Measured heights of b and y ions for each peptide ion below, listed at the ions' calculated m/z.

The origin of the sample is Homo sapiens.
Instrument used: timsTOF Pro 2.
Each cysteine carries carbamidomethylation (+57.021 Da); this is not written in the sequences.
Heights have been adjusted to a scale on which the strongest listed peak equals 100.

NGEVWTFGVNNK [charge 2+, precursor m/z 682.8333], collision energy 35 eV
	261.156: 35 [y(2)]
	301.114: 90 [b(3)]
	375.199: 35 [y(3)]
	400.183: 49 [b(4)]
	474.267: 46 [y(4)]
	531.289: 60 [y(5)]
	586.262: 48 [b(5)]
	678.357: 50 [y(6)]
	687.310: 46 [b(6)]
	779.405: 100 [y(7)]
	965.484: 24 [y(8)]
	990.468: 26 [b(9)]
	1064.552: 13 [y(9)]
	1193.595: 38 [y(10)]

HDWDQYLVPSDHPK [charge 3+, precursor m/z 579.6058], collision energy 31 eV
	253.093: 15 [b(2)]
	340.672: 39 [y(6)^2]
	341.633: 21 [b(5)^2]
	381.224: 7 [y(3)]
	439.172: 4 [b(3)]
	479.706: 18 [b(7)^2]
	496.251: 20 [y(4)]
	554.199: 11 [b(4)]
	583.283: 16 [y(5)]
	680.336: 100 [y(6)]
	682.258: 60 [b(5)]
	779.405: 15 [y(7)]
	845.321: 24 [b(6)]
	892.489: 4 [y(8)]
	958.405: 24 [b(7)]

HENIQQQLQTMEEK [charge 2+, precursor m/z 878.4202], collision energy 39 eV
	267.109: 23 [b(2)]
	276.155: 29 [y(2)]
	381.152: 30 [b(3)]
	405.198: 13 [y(3)]
	494.236: 16 [b(4)]
	536.238: 20 [y(4)]
	622.294: 6 [b(5)]
	637.286: 12 [y(5)]
	750.353: 23 [b(6)]
	765.345: 7 [y(6)]
	878.411: 100 [b(7)]
	878.429: 51 [y(7)]
	1006.487: 6 [y(8)]
	1134.546: 15 [y(9)]

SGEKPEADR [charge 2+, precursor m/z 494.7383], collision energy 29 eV
	274.103: 94 [b(3)]
	361.183: 83 [y(3)]
	402.198: 70 [b(4)]
	490.226: 69 [y(4)]
	587.278: 100 [y(5)]
	715.373: 38 [y(6)]

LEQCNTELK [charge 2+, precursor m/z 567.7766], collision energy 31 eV
	243.134: 93 [b(2)]
	260.197: 32 [y(2)]
	371.193: 63 [b(3)]
	389.239: 42 [y(3)]
	490.287: 13 [y(4)]
	604.330: 100 [y(5)]
	746.314: 32 [b(6)]
	764.361: 87 [y(6)]
	892.419: 89 [y(7)]
	988.440: 50 [b(8)]
	1021.462: 43 [y(8)]